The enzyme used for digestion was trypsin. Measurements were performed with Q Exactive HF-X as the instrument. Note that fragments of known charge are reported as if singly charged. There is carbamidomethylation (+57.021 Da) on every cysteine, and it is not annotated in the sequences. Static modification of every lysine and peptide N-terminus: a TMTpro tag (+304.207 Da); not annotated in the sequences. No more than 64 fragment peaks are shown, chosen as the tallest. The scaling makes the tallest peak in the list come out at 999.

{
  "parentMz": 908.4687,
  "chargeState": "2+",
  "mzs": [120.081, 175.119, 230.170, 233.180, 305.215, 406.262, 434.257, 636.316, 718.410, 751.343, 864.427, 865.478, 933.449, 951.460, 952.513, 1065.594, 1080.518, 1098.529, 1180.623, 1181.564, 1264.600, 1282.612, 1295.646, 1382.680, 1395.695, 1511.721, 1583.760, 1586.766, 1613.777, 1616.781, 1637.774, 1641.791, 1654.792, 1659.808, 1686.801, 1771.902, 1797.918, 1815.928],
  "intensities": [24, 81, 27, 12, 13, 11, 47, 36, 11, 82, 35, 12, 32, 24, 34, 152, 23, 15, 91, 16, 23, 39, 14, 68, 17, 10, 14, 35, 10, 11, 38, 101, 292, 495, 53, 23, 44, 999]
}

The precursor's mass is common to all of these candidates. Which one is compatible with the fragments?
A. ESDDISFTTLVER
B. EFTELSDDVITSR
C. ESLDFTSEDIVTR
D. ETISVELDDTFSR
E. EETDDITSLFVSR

A (ESDDISFTTLVER). Matching the b and y ions to the spectrum gives 14 for A, 4 for B, 5 for C, 4 for D and 4 for E.

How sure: 0.99
Interpreted peaks: 175.119 = y1, 718.410 = y6, 865.478 = y7, 952.513 = y8, 1065.594 = y9, 1180.623 = y10, 1295.646 = y11, 1382.680 = y12, 434.257 = b1, 636.316 = b3, 751.343 = b4, 864.427 = b5, 951.460 = b6, 1098.529 = b7, 933.449 = b6-H2O, 1080.518 = b7-H2O, 1181.564 = b8-H2O, 1282.612 = b9-H2O, 1395.695 = b10-H2O, 406.262 = a1, 1815.928 = prec, 120.081 = immonium F, 305.215 = whole tag